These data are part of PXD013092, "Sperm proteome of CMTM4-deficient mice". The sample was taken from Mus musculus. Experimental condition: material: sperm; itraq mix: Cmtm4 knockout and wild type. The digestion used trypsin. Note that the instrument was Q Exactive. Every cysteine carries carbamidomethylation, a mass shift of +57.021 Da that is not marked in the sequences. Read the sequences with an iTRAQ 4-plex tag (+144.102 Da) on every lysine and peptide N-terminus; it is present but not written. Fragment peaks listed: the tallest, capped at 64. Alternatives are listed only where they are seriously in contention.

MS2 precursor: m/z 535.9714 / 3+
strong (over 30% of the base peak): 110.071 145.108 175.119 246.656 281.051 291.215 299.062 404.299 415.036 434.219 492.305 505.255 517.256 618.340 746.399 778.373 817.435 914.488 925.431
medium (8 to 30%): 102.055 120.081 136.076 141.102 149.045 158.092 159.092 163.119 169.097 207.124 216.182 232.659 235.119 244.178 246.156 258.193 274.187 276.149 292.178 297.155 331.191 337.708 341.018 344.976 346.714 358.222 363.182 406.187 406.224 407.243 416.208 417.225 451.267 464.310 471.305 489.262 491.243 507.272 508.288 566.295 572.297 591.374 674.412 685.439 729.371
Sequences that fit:
1) LPHVTPAQIVCAR | 0.99
Molecular formula: C68[13C]3H120N21[15N]O18S
Mass error: -1.2 ppm
Bonds covered: 11 of 12
Observed mass: 1604.892 Da
Interpreted peaks: 110.071 is H immonium, 145.108 is tag ion, 158.092 is y1-NH3, 175.119 is y1, 246.156 is y2, 246.656 is b3 2+, 258.193 is b1, 297.155 is internal PAQ, 337.708 is b5-H2O 2+, 346.714 is b5 2+, 406.187 is y3, 464.310 is a3, 492.305 is b3, 505.255 is y4, 591.374 is b4, 618.340 is y5, 674.412 is b5-H2O, 729.371 is y6-NH3, 746.399 is y6, 817.435 is y7, 914.488 is y8